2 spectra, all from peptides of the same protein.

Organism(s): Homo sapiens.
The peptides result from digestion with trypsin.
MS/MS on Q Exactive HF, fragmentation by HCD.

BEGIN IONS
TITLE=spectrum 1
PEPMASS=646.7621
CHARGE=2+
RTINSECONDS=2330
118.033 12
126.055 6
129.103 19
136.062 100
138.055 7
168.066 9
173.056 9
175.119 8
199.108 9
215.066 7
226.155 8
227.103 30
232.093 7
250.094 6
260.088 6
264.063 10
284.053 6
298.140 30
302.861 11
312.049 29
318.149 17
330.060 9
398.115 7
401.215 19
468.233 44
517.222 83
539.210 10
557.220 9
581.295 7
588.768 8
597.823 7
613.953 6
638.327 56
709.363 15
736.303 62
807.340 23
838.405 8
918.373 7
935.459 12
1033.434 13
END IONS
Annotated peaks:
- b(2), 173.056
- y(1), 175.119
- internal PE-28, 199.108
- internal PE, 227.103
- a(3), 232.093
- b(3), 260.088
- internal PEA, 298.140
- y(3), 401.215
- y(9)-98(2+), 468.233
- y(9)(2+), 517.222
- b(6)-18, 539.210
- b(6), 557.220
- y(6)-98, 638.327
- y(7)-98, 709.363
- y(6), 736.303
- y(7), 807.340
- y(8)-98, 838.405
- y(8)-18, 918.373
- y(9)-98, 935.459
- y(9), 1033.434
Proposed sequence: DGSPEAPAS(ph)PER
Estimated confidence: confident

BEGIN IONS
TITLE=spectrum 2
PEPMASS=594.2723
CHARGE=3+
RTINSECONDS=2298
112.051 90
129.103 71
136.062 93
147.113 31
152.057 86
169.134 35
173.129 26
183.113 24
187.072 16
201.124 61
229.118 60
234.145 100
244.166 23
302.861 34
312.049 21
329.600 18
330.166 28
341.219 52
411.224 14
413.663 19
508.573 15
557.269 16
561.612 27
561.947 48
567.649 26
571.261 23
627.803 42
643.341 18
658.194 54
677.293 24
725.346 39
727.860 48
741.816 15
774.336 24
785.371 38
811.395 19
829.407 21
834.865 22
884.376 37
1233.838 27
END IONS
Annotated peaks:
- y(1)-18, 129.103
- y(1), 147.113
- a(2), 201.124
- b(2), 229.118
- y(2), 234.145
- b(3), 330.166
- b(4)-18, 411.224
- y(5), 557.269
- precursor-98(3+), 561.612
- precursor-98(3+) isotope, 561.947
- y(10)-98(2+), 571.261
- y(11)-98(2+), 627.803
- b(13)-98(2+), 725.346
- y(13)-98(2+), 727.860
- b(13)(2+), 774.336
- y(14)-98(2+), 785.371
- y(8)-98, 884.376
Proposed sequence: LDTVLEKS(ph)EEHADSK
Estimated confidence: confident

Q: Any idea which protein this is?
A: Microtubule-associated protein 2 (MAP2, P11137).